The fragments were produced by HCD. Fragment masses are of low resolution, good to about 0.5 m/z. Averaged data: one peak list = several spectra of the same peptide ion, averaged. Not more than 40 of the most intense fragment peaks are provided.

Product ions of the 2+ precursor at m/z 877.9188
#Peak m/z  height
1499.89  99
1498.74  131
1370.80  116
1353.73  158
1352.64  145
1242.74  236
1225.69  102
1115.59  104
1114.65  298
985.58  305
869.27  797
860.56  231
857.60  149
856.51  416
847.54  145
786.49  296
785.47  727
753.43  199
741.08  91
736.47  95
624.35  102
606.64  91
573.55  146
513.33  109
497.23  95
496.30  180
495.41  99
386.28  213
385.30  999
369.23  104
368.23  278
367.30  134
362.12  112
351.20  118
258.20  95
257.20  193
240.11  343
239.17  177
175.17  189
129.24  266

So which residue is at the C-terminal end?
It is arginine (R).

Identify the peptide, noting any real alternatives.
QQQQQEEAPSTDPIR
Confidence: 99%

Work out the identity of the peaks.
175.17  y1+
385.30  y3+
785.47  y7+
856.51  y8+
985.58  y9+
1114.65  y10+
1242.74  y11+
1370.80  y12+
1498.74  y13+
257.20  b2+
513.33  b4+
1225.69  y11-NH3+
1353.73  y12-NH3+
741.08  y13-H2O++
239.17  b2-H2O+
240.11  b2-NH3+
368.23  b3-NH3+
495.41  b4-H2O+
496.30  b4-NH3+
624.35  b5-NH3+
753.43  b6-NH3+
1352.64  b12-H2O+
367.30  y3-H2O+ or b3-H2O+
869.27  p-H2O++
386.28  y3+ 13C
786.49  y7+ 13C
857.60  y8+ 13C
1115.59  y10+ 13C
1499.89  y13+ 13C